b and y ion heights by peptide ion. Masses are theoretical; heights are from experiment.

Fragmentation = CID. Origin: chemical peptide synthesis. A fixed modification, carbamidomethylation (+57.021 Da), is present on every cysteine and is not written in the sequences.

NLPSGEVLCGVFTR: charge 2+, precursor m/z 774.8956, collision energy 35
423.235: 5 = y3+
579.325: 4 = y5+
661.332: 100 = y12++
697.352: 2 = b7+
717.874: 2 = y13++
739.356: 5 = y6+
810.436: 2 = b8+
852.440: 5 = y7+
951.508: 3 = y8+
970.466: 2 = b9+
1126.556: 3 = b11+
1137.572: 1 = y10+
1321.657: 9 = y12+

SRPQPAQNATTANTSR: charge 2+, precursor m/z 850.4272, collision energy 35
244.140: 4 = b2+
262.151: 4 = y2+
363.199: 3 = y3+
411.209: 2 = y8++
469.252: 18 = b4+
475.744: 4 = b9++
477.242: 4 = y4+
548.279: 9 = y5+
566.305: 3 = b5+
576.791: 2 = b11++
612.310: 2 = b12++
616.305: 19 = y12++
637.342: 7 = b6+
649.326: 13 = y6+
669.331: 3 = b13++
680.334: 2 = y13++
719.855: 16 = b14++
728.861: 31 = y14++
750.374: 14 = y7+
763.371: 4 = b15++
765.400: 12 = b7+
806.911: 9 = y15++
821.411: 19 = y8+
879.443: 13 = b8+
935.454: 26 = y9+
950.480: 16 = b9+
1051.528: 14 = b10+
1063.513: 12 = y10+
1134.550: 13 = y11+
1152.576: 11 = b11+
1223.613: 26 = b12+
1231.603: 77 = y12+
1337.656: 9 = b13+
1359.661: 3 = y13+
1438.703: 9 = b14+
1456.714: 100 = y14+
1525.735: 10 = b15+

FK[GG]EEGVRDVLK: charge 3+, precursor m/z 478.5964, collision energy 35
147.113: 9 = y1+
260.197: 5 = y2+
315.700: 2 = y5++
359.265: 30 = y3+
390.214: 16 = b2+
393.745: 43 = y7++
458.267: 37 = y8++
474.292: 1 = y4+
519.256: 12 = b3+
522.788: 98 = y9++
538.262: 55 = b8++
587.796: 58 = b9++
630.393: 20 = y5+
644.338: 100 = b10++
648.299: 6 = b4+
705.320: 2 = b5+
786.483: 2 = y7+
804.389: 2 = b6+
915.526: 1 = y8+
1174.585: 2 = b9+